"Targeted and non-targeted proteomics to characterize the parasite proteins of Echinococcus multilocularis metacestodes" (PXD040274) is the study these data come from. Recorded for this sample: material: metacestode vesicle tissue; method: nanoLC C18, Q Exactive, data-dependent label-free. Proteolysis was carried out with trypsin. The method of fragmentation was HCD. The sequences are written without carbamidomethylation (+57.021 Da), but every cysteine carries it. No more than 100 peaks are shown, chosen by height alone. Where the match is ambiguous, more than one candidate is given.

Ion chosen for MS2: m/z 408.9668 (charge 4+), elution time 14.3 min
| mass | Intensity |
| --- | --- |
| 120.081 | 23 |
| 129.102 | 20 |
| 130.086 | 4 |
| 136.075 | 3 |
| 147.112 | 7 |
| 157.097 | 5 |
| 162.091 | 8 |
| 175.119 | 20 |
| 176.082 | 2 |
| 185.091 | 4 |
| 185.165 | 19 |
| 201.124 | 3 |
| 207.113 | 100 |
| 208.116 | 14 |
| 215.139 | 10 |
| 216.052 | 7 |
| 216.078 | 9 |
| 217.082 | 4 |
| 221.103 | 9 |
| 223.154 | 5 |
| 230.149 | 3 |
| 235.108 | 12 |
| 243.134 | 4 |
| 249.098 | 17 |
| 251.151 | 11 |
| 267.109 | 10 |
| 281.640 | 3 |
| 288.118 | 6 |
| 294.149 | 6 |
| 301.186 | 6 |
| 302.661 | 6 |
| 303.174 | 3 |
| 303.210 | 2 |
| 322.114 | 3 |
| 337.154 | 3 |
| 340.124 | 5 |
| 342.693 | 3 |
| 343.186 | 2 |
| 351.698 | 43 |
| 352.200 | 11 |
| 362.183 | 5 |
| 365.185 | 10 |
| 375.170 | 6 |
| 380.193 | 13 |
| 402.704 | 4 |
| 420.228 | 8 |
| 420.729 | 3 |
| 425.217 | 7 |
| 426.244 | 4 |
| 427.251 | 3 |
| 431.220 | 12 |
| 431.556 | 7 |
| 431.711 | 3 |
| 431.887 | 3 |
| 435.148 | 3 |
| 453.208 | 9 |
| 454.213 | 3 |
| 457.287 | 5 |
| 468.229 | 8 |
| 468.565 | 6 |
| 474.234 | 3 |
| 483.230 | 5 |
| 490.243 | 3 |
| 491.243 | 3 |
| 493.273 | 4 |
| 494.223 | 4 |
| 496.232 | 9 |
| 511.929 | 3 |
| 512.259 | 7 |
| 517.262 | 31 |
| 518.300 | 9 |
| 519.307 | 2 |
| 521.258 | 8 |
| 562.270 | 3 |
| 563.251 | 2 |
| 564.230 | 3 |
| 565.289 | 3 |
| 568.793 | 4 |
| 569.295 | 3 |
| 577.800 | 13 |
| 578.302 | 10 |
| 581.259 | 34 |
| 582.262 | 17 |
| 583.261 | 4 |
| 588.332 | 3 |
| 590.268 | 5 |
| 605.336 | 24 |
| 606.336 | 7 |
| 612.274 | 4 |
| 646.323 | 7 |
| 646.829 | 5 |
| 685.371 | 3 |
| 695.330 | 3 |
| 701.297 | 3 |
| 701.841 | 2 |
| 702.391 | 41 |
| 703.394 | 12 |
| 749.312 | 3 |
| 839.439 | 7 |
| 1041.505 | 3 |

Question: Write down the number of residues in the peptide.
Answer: Residue count: 14.

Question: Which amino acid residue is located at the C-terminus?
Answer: Arginine, symbol R.

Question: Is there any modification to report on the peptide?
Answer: No, there is none to report.

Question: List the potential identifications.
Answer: VIEHLSDHPSSQKR
Match probability: 0.99
Not ruled out: none found

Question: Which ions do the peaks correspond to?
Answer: 175.119 -> y1+; 185.165 -> a2+; 303.174 -> y5++; 303.210 -> y2+; 322.114 -> internal-SDH-H2O; 340.124 -> internal-SDH; 342.693 -> y6-H2O++; 343.186 -> y6-NH3++; 351.698 -> y6++; 352.200 -> y6++ isotope; 362.183 -> internal-IEH-H2O; 380.193 -> internal-IEH; 420.228 -> y7++; 420.729 -> y7++ isotope; 431.220 -> y11+++; 431.556 -> y11+++ isotope; 431.887 -> y11+++ 2nd isotope; 453.208 -> internal-HLSD; 454.213 -> internal-HLSD isotope; 474.234 -> y12+++; 493.273 -> internal-IEHL; 511.929 -> y13+++; 512.259 -> y9-H2O++; 518.300 -> y4+; 519.307 -> y4+ isotope; 521.258 -> y9++; 568.793 -> y10-H2O++; 569.295 -> y10-H2O++ isotope; 577.800 -> y10++; 578.302 -> y10++ isotope; 605.336 -> y5+; 606.336 -> y5+ isotope; 646.323 -> y11++; 646.829 -> y11++ isotope; 685.371 -> y6-NH3+; 701.841 -> y12-H2O++; 702.391 -> y6+; 703.394 -> y6+ isotope; 839.439 -> y7+; 1041.505 -> y9+

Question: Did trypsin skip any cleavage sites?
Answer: 1 (after K13).

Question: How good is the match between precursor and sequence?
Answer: From the calculated m/z, 408.9668, an error of +0.1 ppm follows.

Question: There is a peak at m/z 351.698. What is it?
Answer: m/z 351.698 is assigned as y6++, that is, the last 6 residues (PSSQKR), charge 2+.